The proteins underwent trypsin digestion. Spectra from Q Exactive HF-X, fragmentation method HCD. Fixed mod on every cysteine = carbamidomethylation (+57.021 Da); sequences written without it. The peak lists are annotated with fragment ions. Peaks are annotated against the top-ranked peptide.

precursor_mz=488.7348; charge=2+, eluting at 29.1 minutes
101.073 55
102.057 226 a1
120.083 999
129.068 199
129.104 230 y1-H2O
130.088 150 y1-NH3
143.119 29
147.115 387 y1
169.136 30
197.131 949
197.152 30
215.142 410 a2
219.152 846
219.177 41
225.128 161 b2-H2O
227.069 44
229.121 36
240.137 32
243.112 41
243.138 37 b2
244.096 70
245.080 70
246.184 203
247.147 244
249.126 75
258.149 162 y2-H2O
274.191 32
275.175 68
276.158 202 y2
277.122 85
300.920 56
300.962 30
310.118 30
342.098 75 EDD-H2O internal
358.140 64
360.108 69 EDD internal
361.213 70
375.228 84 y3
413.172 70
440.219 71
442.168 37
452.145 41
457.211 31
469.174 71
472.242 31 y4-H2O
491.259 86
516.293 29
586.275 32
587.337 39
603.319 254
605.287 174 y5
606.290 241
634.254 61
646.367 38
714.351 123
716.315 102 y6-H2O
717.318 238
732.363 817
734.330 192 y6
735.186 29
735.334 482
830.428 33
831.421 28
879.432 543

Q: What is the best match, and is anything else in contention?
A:
#1 EIEDDVEK, near certain

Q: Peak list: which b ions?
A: b2.

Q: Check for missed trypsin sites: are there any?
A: No missed cleavages.